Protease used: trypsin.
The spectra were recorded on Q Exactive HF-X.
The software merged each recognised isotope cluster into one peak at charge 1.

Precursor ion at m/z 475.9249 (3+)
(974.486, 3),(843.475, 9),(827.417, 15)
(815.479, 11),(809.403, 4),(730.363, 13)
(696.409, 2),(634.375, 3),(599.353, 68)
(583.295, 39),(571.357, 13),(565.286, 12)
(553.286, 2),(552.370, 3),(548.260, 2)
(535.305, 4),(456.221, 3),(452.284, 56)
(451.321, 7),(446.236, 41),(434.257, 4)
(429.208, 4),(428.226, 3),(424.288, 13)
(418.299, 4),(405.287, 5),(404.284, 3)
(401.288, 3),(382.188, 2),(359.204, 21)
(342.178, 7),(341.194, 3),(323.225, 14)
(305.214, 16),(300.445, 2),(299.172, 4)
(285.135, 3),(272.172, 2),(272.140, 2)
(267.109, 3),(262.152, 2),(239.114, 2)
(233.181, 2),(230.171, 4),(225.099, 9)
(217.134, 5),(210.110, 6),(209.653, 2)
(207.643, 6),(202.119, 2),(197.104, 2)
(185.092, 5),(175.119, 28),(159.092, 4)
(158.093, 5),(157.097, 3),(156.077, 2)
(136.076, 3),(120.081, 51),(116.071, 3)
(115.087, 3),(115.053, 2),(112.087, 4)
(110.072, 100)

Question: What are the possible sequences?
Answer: [TMTpro]-FFPFHSPSR (99%)

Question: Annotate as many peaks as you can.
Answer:
| m/z | ion |
|---|---|
| 110.072 | immonium H |
| 599.353 | b2 |
| 452.284 | b1 |
| 120.081 | immonium F |
| 446.236 | y4 |
| 583.295 | y5 |
| 175.119 | y1 |
| 359.204 | y3 |
| 305.214 | cleaved tag |
| 827.417 | y7 |
| 730.363 | y6 |
| 424.288 | a1 |
| 571.357 | a2 |
| 565.286 | y5-H2O |
| 815.479 | a4 |
| 225.099 | internal HS |
| 843.475 | b4 |
| 342.178 | y3-NH3 |
| 158.093 | y1-NH3 |
| 185.092 | internal SP |
| 429.208 | y4-NH3 |
| 809.403 | y7-H2O |
| 112.087 | immonium R-NH3 |
| 157.097 | internal SP-CO |
| 285.135 | internal FH |
| 428.226 | y4-H2O |
| 974.486 | y8 |
| 341.194 | y3-H2O |
| 382.188 | internal PFH |
| 262.152 | y2 |
| 197.104 | internal HS-CO |
| 696.409 | b3 |

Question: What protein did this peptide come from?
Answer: Alpha-crystallin B chain (CRYAB, P02511), residues 14 to 22.

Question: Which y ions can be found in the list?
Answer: y1, y2, y3, y4, y5, y6, y7 and y8.

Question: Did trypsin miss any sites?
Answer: None present.

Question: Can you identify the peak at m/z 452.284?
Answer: It is b1 at m/z 452.284: the first residue (F), charge 1+.